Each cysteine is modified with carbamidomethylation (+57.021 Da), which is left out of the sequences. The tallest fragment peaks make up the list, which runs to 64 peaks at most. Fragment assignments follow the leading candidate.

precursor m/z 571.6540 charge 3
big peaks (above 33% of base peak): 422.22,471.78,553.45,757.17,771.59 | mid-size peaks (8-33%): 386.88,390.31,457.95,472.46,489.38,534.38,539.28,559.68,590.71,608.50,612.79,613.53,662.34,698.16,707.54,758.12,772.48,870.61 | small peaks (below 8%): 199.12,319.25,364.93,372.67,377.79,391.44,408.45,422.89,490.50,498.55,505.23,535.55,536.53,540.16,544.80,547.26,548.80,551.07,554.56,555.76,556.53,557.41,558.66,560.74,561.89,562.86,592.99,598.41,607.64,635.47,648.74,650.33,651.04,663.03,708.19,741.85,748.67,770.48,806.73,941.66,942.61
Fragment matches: [(553.45, "b9²⁺"), (422.22, "b7²⁺"), (471.78, "b8²⁺ or y9²⁺"), (771.59, "y7"), (608.50, "y6"), (870.61, "y8"), (534.38, "b4"), (590.71, "y11²⁺"), (941.66, "y9"), (635.47, "b5"), (535.55, "b4 13C")]
Match: R[Label:13C(6)]LEETHAVYLVASGR[Label:13C(6)] - 0.65 / another sequence or form - 0.35

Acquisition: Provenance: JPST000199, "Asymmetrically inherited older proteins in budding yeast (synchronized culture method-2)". Species of origin: Saccharomyces cerevisiae. Conditions of this sample: run type: fraction series; material: mother cells; time: one synchronized cell cycle from virgin G1 cells; fraction: 16. The digesting enzyme was trypsin. Instrument for these spectra: LTQ Orbitrap. Fragment tolerance: 0.5 m/z.